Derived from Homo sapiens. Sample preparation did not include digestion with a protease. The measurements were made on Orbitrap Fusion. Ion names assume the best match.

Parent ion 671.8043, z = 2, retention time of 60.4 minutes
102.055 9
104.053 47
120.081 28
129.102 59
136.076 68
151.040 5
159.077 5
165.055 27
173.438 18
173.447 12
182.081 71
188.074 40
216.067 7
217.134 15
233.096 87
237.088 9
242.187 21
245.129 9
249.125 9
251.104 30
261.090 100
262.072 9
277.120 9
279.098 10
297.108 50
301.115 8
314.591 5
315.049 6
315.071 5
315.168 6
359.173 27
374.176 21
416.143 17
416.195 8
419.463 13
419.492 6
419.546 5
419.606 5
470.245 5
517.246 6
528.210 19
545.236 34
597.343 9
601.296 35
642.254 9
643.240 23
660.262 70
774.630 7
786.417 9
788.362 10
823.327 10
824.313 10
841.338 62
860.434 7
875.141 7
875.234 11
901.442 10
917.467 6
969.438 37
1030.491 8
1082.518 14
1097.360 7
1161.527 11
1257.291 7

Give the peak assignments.
imm. E	102.055
imm. M	104.053
imm. F	120.081
imm. Y	136.076
y1	182.081
internal-PF-CO	217.134
a2	233.096
internal-LK	242.187
internal-PF	245.129
b2	261.090
y2-H2O	279.098
y2	297.108
internal-NGE	301.115
internal-PFN	359.173
b3	374.176
internal-NGED	416.143
internal-PFNG	416.195
internal-PFNGE	545.236
internal-PFNGED	660.262
y7-H2O	823.327
y7-NH3	824.313
y7	841.338
b7	860.434
y8	969.438
y9	1082.518
b10	1161.527

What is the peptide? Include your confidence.
MELKPFNGEDY (prob. 0.99)

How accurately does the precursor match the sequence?
The m/z calculates to 671.8028, so the error is +2.2 ppm.

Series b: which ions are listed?
b2, b3, b7 and b10.

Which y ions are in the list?
y1, y2, y7, y8 and y9.

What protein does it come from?
DNA topoisomerase 2-alpha (TOP2A, P11388), residues 204 to 214.